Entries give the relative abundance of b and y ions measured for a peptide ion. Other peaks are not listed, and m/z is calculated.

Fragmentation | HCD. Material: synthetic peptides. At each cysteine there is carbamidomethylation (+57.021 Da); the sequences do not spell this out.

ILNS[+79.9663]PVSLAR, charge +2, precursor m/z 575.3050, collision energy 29
175.1190 13 y1
227.1754 48 b2
246.1561 9 y2
321.7003 7 y6^2
341.2183 9 b3
359.2401 10 y3
446.2722 34 y4
462.2209 22 y8^2
518.7630 37 y9^2
545.3406 11 y5
642.3933 100 y6
791.3699 7 b7
809.3917 19 y7
923.4346 67 y8
1036.5187 11 y9

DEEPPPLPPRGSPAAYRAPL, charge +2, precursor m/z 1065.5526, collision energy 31
878.9965 100 y17^2
915.9603 10 b17^2
943.5178 10 y18^2
951.4789 5 b18^2
1008.0391 40 y19^2

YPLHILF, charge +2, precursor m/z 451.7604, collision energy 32
166.0863 98 y1
256.1368 7 b4^2
261.1234 7 b2
279.1703 26 y2
312.6788 8 b5^2
370.2287 18 y6^2
374.2074 6 b3
511.2664 100 b4
529.3133 15 y4
624.3504 53 b5
642.3973 5 y5
737.4344 11 b6
739.4501 26 y6

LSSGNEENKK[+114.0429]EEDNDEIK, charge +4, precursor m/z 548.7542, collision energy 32
147.1128 100 y1
201.1234 70 b2
260.1969 62 y2
389.2395 28 y3
504.2664 35 y4
616.6133 22 y14^3
617.2833 41 y9^2
618.3093 48 y5
635.6205 12 y15^3
664.6311 51 y16^3
681.3308 36 y10^2
693.6418 56 y17^3
733.3363 60 y6
738.3522 74 y11^2
802.8735 65 y12^2
862.3788 73 y7
867.3948 75 y13^2
924.4163 41 y14^2
952.9271 89 y15^2
991.4214 67 y8
996.4431 13 y16^2
1233.5593 15 y9

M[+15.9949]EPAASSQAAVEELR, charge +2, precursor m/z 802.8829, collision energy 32
175.1190 15 y1
277.0853 40 b2
288.2030 19 y2
374.1380 6 b3
417.2456 8 y3
445.1751 11 b4
516.2123 13 b5
546.2882 21 y4
603.2443 3 b6
645.3566 13 y5
664.8439 100 y13^2
716.3937 31 y6
787.4308 34 y7
889.3720 3 b9
915.4894 19 y8
1002.5214 42 y9
1089.5535 76 y10
1160.5906 61 y11
1231.6277 26 y12
1328.6804 92 y13

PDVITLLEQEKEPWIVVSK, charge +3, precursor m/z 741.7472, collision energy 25
147.1128 3 y1
213.0870 59 b2
234.1448 15 y2
312.1554 62 b3
333.2133 11 y3
414.7525 5 y7^2
425.2395 21 b4
432.2816 8 y4
526.2871 8 b5
543.3213 3 y9^2
545.3657 3 y5
639.3712 10 b6
671.8719 5 y11^2
698.3719 10 b12^2
731.4450 1 y6
736.3932 21 y12^2
746.8983 2 b13^2
752.4553 7 b7
792.9352 25 y13^2
828.4978 22 y7
839.9380 4 b14^2
849.4772 25 y14^2
881.4979 4 b8
896.4800 5 b15^2
900.0011 100 y15^2
946.0142 3 b16^2
956.5432 71 y16^2
957.5404 39 y8
1006.0773 58 y17^2
1009.5565 3 b9
1063.5908 38 y18^2
1085.6354 5 y9
1138.5990 4 b10
1214.6780 3 y10
1342.7366 2 y11
1395.7366 3 b12
1471.7792 1 y12